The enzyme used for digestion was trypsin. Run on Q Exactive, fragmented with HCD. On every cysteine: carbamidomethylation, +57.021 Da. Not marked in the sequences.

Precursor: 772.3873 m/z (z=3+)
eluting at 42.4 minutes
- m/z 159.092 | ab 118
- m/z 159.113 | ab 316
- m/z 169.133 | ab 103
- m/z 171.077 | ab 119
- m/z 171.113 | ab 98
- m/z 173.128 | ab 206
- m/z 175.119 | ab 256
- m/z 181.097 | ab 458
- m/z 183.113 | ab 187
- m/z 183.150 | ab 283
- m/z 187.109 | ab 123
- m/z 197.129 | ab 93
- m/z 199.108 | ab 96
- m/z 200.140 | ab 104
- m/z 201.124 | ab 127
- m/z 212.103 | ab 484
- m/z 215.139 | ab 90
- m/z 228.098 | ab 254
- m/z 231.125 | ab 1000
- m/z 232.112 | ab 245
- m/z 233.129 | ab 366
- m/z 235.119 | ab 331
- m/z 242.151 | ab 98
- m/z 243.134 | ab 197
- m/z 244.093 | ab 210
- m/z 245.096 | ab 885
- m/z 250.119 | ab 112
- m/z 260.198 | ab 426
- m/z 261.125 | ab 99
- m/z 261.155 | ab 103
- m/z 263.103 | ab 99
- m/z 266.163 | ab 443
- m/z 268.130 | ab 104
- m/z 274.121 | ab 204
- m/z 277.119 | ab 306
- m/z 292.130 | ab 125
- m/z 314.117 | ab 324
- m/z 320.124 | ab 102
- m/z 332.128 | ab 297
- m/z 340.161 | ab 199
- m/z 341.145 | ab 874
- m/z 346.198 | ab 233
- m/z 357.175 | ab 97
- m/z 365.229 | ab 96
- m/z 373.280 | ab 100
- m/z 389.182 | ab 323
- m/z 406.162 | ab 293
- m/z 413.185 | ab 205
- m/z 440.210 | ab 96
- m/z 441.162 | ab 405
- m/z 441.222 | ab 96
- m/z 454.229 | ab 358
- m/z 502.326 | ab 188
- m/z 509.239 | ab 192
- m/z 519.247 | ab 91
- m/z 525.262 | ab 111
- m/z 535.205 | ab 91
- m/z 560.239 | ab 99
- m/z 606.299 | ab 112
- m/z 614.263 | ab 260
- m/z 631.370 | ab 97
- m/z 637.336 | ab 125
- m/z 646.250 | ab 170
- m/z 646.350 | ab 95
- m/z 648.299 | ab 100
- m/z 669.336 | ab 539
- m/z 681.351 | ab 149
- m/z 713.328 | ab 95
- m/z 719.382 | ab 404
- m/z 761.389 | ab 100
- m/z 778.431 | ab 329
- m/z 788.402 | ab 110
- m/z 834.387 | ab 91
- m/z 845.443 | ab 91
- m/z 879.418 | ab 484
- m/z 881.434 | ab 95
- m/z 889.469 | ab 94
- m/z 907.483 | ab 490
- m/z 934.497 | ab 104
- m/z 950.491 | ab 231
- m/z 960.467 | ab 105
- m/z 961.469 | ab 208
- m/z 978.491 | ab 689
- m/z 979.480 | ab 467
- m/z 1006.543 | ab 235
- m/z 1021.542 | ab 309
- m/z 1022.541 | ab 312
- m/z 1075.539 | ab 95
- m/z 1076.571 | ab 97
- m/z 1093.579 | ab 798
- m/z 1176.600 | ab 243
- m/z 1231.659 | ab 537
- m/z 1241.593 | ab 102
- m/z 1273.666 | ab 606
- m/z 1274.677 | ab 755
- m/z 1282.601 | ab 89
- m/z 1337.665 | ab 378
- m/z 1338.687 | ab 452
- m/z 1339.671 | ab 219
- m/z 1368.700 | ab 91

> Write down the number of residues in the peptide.
Peptide length = 19 residues.

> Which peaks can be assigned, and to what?
y2 = 260.198, y3 = 373.280, y4 = 502.326, y5 = 631.370, y6 = 778.431, y7 = 907.483, y8 = 1006.543, y9 = 1093.579, y11 = 1337.665, y11^2 = 669.336, b2 = 266.163, b5 = 606.299, b6 = 719.382, b7 = 879.418, b7^2 = 440.210, b8 = 978.491, b9 = 1075.539, y7-H2O = 889.469, y9-NH3 = 1076.571, y11-CH4SO = 1273.666, y11-CH4SO^2 = 637.336, b8-H2O = 960.467, b8-NH3 = 961.469, b14-NH3^2 = 834.387, a8 = 950.491, internal-PM[+15.9949]S-H2O = 314.117, internal-PM[+15.9949]S = 332.128, internal-PNE = 341.145, internal-NEI = 357.175, internal-EFE = 406.162, internal-PNEI = 454.229, internal-FEEL = 519.247, internal-EFEE = 535.205, internal-PM[+15.9949]SVE = 560.239, internal-PNEIC = 614.263, internal-PNEICV = 713.328, y11-CH4SO 13C = 1274.677

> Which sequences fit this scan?
KHPNEICVPM[+15.9949]SVEFEELLK
P(correct): 99%